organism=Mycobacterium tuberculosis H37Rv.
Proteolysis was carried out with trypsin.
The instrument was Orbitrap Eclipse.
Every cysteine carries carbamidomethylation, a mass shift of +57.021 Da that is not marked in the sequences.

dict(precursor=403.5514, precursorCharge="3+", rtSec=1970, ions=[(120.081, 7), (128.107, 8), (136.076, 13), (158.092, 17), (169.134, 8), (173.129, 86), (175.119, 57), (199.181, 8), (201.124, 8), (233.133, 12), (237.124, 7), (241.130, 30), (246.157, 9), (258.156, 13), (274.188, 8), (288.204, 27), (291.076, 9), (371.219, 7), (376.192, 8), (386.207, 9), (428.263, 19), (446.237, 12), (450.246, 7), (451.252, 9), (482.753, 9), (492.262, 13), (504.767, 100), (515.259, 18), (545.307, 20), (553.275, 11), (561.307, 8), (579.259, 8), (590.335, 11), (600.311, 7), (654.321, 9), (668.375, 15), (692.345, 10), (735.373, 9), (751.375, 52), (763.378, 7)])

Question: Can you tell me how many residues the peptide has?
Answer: 11 residues long.

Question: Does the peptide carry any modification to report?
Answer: Nope.

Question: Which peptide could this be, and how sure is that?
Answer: SITRPTGSYAR
Certainty: 0.99

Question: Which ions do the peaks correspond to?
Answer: 136.076 (imm Y), 158.092 (y1-NH3), 173.129 (a2), 175.119 (y1), 201.124 (b2), 246.157 (y2), 258.156 (internal TR), 376.192 (y7²⁺), 504.767 (y9²⁺), 553.275 (y5), 561.307 (y10²⁺), 654.321 (y6), 751.375 (y7)

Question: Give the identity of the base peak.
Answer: At m/z 504.767 the ion is y9²⁺, which denotes the last 9 residues (TRPTGSYAR), charge 2+.

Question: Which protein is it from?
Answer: ESX-1 secretion-associated protein EspK (espK, P9WJC1), residues 2 to 12.